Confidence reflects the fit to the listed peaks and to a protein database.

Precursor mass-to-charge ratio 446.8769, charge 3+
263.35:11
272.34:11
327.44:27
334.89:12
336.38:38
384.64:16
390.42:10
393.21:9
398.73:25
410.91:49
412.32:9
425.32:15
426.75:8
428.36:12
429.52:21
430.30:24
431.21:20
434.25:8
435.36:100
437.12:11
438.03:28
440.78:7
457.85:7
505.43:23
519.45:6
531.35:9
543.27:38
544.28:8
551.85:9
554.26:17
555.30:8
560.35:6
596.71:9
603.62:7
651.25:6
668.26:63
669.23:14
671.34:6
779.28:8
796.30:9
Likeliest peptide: RDGTLQNEM(ox)MK
Match confidence: more likely than not
Could also be: RDGTLQNEMM(ox)K, less likely
The site of the modification is ambiguous.
Organism: Magallana gigas
Explained peaks (top candidate):
263.35:11 = b5-H2O++
272.34:11 = b5++ or b2
327.44:27 = b6-H2O++
334.89:12 = y5++
336.38:38 = b6++
384.64:16 = n/a
390.42:10 = n/a
393.21:9 = b7++
398.73:25 = y6++
410.91:49 = n/a
412.32:9 = n/a
425.32:15 = y3
426.75:8 = n/a
428.36:12 = n/a
429.52:21 = n/a
430.30:24 = b4
431.21:20 = n/a
434.25:8 = n/a
435.36:100 = n/a
437.12:11 = n/a
438.03:28 = n/a
440.78:7 = n/a
457.85:7 = b8++
505.43:23 = n/a
519.45:6 = n/a
531.35:9 = b9++
543.27:38 = b5
544.28:8 = b5 isotope
551.85:9 = n/a
554.26:17 = y4
555.30:8 = n/a
560.35:6 = n/a
596.71:9 = b10++
603.62:7 = n/a
651.25:6 = y5-NH3
668.26:63 = y5
669.23:14 = y5 isotope
671.34:6 = b6
779.28:8 = n/a
796.30:9 = y6

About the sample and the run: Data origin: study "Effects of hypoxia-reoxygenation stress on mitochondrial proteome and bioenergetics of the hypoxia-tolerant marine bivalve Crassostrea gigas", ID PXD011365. The sample under study is from Magallana gigas. Conditions of this sample: material: gill mitochondria; extract: phosphoprotein-enriched mitochondrial proteins. Proteolysis: trypsin. Fragments were measured at unit resolution, so match them within 0.5 m/z.